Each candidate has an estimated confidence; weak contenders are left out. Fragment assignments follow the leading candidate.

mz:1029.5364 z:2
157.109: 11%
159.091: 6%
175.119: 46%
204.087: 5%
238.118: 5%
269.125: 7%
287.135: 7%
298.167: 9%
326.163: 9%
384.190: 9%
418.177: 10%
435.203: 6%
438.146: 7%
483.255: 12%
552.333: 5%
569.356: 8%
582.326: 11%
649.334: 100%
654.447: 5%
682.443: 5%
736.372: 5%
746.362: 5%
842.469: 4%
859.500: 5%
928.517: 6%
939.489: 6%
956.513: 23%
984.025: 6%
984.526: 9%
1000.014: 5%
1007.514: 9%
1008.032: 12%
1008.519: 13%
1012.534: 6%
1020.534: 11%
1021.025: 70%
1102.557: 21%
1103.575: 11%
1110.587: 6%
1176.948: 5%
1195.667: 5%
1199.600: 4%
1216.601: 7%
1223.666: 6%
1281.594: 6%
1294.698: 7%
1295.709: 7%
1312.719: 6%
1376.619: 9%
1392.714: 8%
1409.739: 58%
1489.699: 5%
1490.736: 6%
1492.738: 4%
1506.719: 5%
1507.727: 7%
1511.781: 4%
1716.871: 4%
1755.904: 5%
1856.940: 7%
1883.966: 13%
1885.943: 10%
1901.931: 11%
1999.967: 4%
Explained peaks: y1-H2O = 157.109 | imm(W) = 159.091 | y1 = 175.119 | internal NPG = 269.125 | y2-NH3 = 287.135 | b2-NH3 = 326.163 | y3-NH3 = 418.177 | y3 = 435.203 | b4-NH3 = 552.333 | b4 = 569.356 | y5 = 649.334 | a5 = 654.447 | b5 = 682.443 | b6 = 842.469 | a7 = 928.517 | b7-NH3 = 939.489 | b7 = 956.513 | parent-H2O++ = 1020.534 | parent-NH3++ = 1021.025 | y10 = 1102.557 | b9 = 1110.587 | y11 = 1216.601 | b10 = 1223.666 | b11 = 1294.698 | b11 isotope = 1295.709 | y12 = 1376.619 | b12-NH3 = 1392.714 | b12 = 1409.739 | y13 = 1489.699 | b16 = 1883.966
Ranking: {"RWLLLC(+57.02)NPGLADTIMER": "99%"}
Modifications: carbamidomethylation on C6; Precursor error: +1.6 ppm; Cleavages seen: 10 of 16; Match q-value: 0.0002; Precursor neutral mass: 2057.058 Da; Stretches of unproven order: R1-L4, P8-G9, T13-I14, M15-E16

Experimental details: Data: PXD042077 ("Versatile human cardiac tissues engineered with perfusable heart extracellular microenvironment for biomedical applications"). Sample species: Sus scrofa domesticus. Digestion protease: trypsin. Instrument: Q Exactive HF, HCD.